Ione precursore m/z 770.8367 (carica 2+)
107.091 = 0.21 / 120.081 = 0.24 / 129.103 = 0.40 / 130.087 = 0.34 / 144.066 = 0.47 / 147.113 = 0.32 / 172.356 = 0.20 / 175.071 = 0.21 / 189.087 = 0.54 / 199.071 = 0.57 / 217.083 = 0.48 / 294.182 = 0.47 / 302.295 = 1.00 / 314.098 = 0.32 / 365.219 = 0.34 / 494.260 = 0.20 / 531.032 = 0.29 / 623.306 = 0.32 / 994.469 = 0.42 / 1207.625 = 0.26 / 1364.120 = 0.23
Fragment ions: 147.11 y1 +K; 294.18 y2 +F; 365.22 y3 +A; 494.26 y4 +E; 623.31 y5 +E; 994.47 y8 +EEI; 217.08 b2 +DT; 129.10 y1-H2O; 130.09 y1-NH3; 199.07 b2-H2O; 314.10 b3-H2O; 189.09 a2; 120.08 Imm-F
Proposed peptides:
#1 DTDSQEEIEEAFK | 0.99
Molecular formula: C64H97N15O29; Protein match: Calmodulin (G6F51_011310, A0A9P7C4V6); Order not shown by the fragments: D1-T2, D3-Q5, E6-I8

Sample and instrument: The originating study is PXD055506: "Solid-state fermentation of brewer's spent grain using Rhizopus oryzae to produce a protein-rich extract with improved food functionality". The study's record names Hordeum vulgare and Rhizopus arrhizus. The sample: treatment: solid-state fermentation with Rhizopus oryzae; material: brewer's spent grain. The proteins were cleaved with trypsin. The mass spectrometer used was Q Exactive HF, with HCD as the fragmentation method.